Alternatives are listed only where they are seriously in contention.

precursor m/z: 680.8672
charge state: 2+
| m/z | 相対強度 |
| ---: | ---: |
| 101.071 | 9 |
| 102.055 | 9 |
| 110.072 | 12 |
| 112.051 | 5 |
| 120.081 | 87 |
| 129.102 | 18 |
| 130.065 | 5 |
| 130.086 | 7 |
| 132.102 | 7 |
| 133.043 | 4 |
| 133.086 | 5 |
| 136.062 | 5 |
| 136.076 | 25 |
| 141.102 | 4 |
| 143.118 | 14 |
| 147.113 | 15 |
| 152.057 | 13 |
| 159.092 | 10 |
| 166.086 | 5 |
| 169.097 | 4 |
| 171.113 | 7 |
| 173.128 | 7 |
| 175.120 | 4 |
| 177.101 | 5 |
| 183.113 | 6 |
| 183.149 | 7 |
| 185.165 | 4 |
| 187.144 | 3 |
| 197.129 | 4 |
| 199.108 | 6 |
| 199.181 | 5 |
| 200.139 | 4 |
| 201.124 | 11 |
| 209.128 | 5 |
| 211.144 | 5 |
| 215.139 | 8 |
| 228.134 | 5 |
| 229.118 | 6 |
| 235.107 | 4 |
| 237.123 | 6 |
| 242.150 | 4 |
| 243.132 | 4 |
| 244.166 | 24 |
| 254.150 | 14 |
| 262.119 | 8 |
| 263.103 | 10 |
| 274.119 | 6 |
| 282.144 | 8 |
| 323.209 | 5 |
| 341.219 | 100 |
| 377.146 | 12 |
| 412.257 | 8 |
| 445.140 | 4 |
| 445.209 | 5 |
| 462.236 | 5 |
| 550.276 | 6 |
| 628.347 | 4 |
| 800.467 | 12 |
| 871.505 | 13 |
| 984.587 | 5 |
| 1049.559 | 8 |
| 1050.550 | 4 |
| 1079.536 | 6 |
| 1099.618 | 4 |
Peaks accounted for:
147.11: y1+
244.17: y2+
341.22: y3+
412.26: y4+
800.47: y7+
871.51: y8+
984.59: y9+
1099.62: y10+
262.12: b3+
377.15: b4+
129.10: y1-H2O+
130.09: y1-NH3+
323.21: y3-H2O+
141.10: internal AP-CO
169.10: internal AP
201.12: internal DL-CO
229.12: internal DL
235.11: internal FD-CO
242.15: internal QL
263.10: internal FD
101.07: immonium Q
120.08: immonium F
Match: GGFDLAFQLAPPK
Estimated confidence: almost certain
Mods: none; Formula: C65H97N15O17; Monoisotopic mass: 1359.7187 Da; Precursor error: +0.9 ppm; From protein: Ufm1-specific protease 2 (Ufsp2, Q99K23); Precursor neutral mass: 1359.720 Da; Stretches of unproven order: G1-F3, F7-L9

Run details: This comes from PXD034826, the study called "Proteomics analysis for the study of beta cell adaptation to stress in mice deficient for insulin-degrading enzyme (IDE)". Source organism: Mus musculus. Sample details: strain: NOD; material: pancreatic islets. The proteins had been digested by trypsin. The peptides were measured on timsTOF. Note that fragments of known charge are reported as if singly charged.